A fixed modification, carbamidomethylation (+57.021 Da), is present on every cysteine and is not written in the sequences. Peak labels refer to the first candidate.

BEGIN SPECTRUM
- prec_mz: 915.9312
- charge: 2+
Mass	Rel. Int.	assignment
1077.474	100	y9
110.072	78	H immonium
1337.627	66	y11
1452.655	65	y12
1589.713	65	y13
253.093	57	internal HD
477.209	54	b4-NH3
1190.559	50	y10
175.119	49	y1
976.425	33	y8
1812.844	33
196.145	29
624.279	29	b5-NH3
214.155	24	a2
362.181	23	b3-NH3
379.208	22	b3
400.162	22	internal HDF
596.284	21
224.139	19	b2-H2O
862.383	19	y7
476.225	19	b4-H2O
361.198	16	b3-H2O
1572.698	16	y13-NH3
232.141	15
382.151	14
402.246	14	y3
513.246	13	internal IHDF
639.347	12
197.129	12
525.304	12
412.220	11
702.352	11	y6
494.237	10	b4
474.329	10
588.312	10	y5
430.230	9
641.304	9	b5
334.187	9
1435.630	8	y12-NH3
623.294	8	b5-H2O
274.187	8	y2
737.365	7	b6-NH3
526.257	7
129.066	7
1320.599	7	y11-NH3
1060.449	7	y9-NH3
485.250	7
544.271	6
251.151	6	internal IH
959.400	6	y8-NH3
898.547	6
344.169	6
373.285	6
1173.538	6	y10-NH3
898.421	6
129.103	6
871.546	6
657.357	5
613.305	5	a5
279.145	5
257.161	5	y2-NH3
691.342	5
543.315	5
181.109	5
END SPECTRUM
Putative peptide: QIHDFITNCNGEQVR 0.99
Error: -0.0 ppm
Share of listed intensity explained: 78%
Backbone bonds with an ion: 12 of 14
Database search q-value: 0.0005

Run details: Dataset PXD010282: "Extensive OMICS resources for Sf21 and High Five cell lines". Organisms in this study: Spodoptera frugiperda and Trichoplusia ni. The sample: strain: Sf21; material: cells; extract: tryptic peptides, high pH reversed-phase prefractionated; method: MaxQuant Andromeda peak list, HCD FTMS. Digestion: trypsin. Fragment m/z values are singly charged equivalents where a charge could be assigned, and as recorded otherwise.